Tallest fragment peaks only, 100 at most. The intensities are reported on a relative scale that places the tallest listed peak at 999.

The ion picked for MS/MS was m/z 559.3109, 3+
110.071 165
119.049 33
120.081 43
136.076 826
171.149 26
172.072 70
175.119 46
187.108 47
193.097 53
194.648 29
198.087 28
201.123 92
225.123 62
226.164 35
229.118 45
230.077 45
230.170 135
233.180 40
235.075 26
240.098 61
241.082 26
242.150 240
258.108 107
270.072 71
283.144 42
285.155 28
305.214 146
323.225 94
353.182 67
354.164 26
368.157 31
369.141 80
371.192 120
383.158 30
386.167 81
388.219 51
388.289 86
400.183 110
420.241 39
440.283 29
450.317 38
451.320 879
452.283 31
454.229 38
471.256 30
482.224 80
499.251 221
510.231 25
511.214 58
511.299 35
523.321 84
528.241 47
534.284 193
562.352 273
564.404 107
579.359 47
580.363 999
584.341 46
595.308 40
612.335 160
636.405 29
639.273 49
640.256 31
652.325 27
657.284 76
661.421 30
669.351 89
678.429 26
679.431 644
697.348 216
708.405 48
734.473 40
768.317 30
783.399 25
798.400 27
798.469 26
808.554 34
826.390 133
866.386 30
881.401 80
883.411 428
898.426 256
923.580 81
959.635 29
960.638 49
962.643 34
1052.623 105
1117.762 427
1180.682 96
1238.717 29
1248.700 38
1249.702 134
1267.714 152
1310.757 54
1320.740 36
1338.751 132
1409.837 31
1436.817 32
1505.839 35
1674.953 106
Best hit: LQEQLGNDVVEK(+304.21), probability 99%
Modified residues: a TMTpro tag on K12
Molecular formula: C66[13C]7H123N17[15N]2O25
Error: -0.3 ppm
Intensity explained: 48%
Backbone bonds with an ion: 10 of 11
Protein's organism: Rattus norvegicus
Observed mass: 1674.911 Da
Identified fragments: 580.363 is y(2), 451.320 is y(1), 679.431 is y(3), 562.352 is y(2)-H2O, 898.426 is b(8), 242.150 is b(2), 499.251 is b(4), 612.335 is b(5), 305.214 is intact tag, 371.192 is b(3), 400.183 is internal LGND, 258.108 is internal QE, 201.123 is internal VE-CO, 669.351 is b(6), 386.167 is internal QEQ, 881.401 is b(8)-NH3, 482.224 is b(4)-NH3, 172.072 is internal GN, 353.182 is b(3)-H2O, 225.123 is b(2)-NH3, 240.098 is internal QE-H2O, 584.341 is a(5), 229.118 is internal VE, 230.077 is internal ND, 595.308 is b(5)-NH3, 226.164 is y(1)++, 368.157 is internal QEQ-H2O, 471.256 is a(4), 661.421 is y(3)-H2O, 285.155 is internal LGN, 652.325 is b(6)-NH3, 354.164 is b(3)-NH3, 783.399 is b(7)

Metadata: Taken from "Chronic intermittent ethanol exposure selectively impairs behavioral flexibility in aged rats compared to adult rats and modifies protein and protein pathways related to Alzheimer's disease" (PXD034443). The material is from Rattus norvegicus. Sample conditions: material: hippocampus; time: young adult (8 weeks old at start); tmt mix: ethanol gavage and water gavage rats; fraction: 8. Digested with trypsin. Mass spectrometer: Q Exactive HF.